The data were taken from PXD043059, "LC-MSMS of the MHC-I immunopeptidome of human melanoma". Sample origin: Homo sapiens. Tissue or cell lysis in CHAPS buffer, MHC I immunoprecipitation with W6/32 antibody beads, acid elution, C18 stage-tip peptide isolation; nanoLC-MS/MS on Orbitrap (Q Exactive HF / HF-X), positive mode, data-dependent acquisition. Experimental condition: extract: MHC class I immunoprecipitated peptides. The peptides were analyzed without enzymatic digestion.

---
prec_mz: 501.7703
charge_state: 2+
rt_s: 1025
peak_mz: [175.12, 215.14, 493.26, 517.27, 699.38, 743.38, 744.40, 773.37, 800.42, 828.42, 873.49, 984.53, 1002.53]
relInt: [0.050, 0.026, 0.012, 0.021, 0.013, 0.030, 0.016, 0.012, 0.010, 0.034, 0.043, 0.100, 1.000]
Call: EISRAAAER
Probability: 99%
Calculated mass: 1001.5254 Da | Mass error: +0.6 ppm | Source protein: Huntingtin-interacting protein K (HYPK, Q9NX55) | Species: Homo sapiens | Observed mass: 1001.526 Da
Identified fragments:
175.12 y1 +R
517.27 y5
873.49 y8 +ISR
699.38 b7
828.42 b8 +E
743.38 y7-NH3
215.14 a2
800.42 a8
493.26 parent-NH3²⁺
1002.53 parent